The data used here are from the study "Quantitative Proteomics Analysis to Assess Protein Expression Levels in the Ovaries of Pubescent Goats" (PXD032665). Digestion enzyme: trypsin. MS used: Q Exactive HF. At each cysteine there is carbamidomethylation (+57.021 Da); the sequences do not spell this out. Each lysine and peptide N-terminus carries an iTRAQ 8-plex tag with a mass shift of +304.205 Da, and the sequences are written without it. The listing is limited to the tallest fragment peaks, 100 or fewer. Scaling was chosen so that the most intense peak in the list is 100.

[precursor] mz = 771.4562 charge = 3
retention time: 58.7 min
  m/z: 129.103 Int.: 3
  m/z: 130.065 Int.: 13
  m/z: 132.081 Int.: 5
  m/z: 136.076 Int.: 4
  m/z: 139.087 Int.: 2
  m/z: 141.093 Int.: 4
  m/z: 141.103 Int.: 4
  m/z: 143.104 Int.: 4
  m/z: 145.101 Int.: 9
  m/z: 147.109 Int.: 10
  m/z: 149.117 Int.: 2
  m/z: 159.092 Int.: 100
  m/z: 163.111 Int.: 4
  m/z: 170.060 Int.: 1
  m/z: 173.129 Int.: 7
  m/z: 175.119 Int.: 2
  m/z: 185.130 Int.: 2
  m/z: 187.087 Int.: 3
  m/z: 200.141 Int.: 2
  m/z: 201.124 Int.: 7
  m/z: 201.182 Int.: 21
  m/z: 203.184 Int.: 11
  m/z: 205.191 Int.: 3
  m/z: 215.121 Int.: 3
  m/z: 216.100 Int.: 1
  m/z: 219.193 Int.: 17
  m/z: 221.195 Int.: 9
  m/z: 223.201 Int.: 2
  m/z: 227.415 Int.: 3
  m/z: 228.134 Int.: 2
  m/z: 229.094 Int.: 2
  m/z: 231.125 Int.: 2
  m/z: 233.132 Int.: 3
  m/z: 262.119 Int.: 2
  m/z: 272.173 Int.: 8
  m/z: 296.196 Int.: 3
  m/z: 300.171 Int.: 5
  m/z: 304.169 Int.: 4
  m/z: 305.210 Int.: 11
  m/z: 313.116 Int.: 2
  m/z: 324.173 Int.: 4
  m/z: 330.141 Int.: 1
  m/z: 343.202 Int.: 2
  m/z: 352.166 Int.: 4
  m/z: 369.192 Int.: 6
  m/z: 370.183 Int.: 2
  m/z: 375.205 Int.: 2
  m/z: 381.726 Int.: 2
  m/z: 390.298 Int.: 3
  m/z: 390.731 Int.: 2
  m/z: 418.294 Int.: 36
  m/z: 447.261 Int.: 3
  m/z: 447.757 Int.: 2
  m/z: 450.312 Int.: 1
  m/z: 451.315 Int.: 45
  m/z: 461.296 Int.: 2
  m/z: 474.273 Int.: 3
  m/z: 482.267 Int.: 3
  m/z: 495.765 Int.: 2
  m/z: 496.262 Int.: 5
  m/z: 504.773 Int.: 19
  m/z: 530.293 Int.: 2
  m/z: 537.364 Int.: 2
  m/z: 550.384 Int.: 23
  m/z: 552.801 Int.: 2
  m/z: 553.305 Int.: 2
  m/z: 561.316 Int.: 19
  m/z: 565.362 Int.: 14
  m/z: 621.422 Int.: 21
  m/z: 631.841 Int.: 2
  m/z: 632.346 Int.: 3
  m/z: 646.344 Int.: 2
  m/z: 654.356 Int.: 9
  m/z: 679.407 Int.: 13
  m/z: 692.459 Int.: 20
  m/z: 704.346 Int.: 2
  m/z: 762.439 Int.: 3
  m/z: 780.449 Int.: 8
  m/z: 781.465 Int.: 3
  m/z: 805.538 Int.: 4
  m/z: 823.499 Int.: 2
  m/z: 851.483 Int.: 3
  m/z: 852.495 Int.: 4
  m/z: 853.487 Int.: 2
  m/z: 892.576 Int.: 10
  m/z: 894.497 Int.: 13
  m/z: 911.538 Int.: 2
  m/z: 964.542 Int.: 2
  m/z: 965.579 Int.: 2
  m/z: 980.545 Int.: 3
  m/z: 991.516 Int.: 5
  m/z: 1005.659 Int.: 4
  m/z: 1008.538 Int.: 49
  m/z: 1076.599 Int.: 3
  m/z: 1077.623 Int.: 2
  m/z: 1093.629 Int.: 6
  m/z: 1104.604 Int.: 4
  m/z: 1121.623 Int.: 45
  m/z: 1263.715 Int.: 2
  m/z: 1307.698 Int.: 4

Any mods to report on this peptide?
None to report.

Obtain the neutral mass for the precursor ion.
It is 2311.347 Da, since (m/z − 1.00728) × 3 gives that value.

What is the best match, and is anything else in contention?
IFNTNNLWISLAAVK, firm

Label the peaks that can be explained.
  159.092 imm(W)
  1008.538 b6
  1121.623 b7
  451.315 y1
  418.294 b1
  550.384 y2
  621.422 y3
  692.459 y4
  565.362 b2
  679.407 b3
  894.497 b5
  305.210 cleaved tag
  892.576 y6
  780.449 b4
  272.173 LW-CO internal
  201.124 IS internal
  173.129 IS-CO internal
  1093.629 a7
  991.516 b6-NH3
  300.171 LW internal
  805.538 y5
  1005.659 y7
  1307.698 b8
  1104.604 b7-NH3
  390.298 a1
  980.545 a6
  762.439 b4-H2O
  537.364 a2
  229.094 NN internal
  185.130 LA internal
  200.141 NL-CO internal
  228.134 NL internal
  262.119 FN internal
  330.141 NTN internal
  216.100 NT internal

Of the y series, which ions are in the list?
y1, y2, y3, y4, y5, y6 and y7.

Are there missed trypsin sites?
None.

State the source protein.
UTP--glucose-1-phosphate uridylyltransferase (UGP2, A0A8C2QV41), residues 335 to 349.

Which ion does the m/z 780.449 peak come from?
m/z 780.449 represents b4, namely the first 4 residues (IFNT), charge 1+.